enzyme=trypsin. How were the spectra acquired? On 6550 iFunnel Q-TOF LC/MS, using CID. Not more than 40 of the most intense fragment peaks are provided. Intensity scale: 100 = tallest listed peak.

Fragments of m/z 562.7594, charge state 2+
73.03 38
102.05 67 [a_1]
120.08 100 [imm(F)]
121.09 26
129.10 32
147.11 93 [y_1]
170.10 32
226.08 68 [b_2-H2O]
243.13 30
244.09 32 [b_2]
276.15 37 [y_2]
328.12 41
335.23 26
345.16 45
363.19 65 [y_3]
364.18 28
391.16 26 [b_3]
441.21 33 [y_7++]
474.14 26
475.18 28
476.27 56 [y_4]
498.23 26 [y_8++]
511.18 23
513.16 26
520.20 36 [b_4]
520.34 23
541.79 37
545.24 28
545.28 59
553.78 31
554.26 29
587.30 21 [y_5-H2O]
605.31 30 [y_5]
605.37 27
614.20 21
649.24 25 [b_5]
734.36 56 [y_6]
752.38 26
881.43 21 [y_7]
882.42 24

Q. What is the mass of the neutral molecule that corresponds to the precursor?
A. 1123.504 Da. Working: subtract the proton mass 1.00728 from the m/z, then multiply by 2.

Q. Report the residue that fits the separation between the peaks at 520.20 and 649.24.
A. gap=129.04; residue=glutamate (E); residue mass=129.04

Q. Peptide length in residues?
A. Residues: 9.

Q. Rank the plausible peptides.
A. ENFEELSEK, 0.99

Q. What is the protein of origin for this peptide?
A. Quinone oxidoreductase-like protein (L484_020500, W9SB77, Morus notabilis), residues 262 to 270; number of other genes with the same peptide: 1.

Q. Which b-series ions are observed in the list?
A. b2, b3, b4 and b5.

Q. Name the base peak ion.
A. The annotation at m/z 120.08 is imm(F), which stands for the immonium ion of phenylalanine.

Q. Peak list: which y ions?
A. y1, y2, y3, y4, y5, y6, y7 and y8.